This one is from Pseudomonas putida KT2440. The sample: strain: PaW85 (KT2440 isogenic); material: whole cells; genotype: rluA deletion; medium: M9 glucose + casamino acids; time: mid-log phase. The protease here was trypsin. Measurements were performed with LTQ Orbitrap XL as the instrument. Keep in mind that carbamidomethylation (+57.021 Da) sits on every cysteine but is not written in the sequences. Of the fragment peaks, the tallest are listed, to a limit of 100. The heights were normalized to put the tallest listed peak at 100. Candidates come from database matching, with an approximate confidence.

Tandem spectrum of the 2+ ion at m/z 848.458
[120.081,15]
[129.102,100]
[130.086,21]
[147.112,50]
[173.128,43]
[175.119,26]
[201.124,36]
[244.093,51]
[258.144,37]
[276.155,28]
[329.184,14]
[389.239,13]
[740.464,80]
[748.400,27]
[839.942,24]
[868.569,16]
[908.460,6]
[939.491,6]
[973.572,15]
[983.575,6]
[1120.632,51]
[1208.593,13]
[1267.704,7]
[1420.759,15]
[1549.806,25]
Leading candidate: SLNNFFTIRDVLEK (secure, 99%)
Elemental formula: C77H122N20O23 | Calculated mass: 1694.8992 Da | Backbone bonds with an ion: 8 of 13 | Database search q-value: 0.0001 | Organism: Pseudomonas putida | Neutral mass: 1694.901 Da
Annotation:
120.081 → imm F
129.102 → y1-H2O+
130.086 → y1-NH3+
147.112 → y1+
173.128 → a2+
201.124 → b2+
258.144 → y2-H2O+
276.155 → y2+
389.239 → y3+
748.400 → y12++
839.942 → precursor-NH3++
973.572 → y8+
1120.632 → y9+
1208.593 → b10+
1267.704 → y10+
1420.759 → b12+
1549.806 → b13+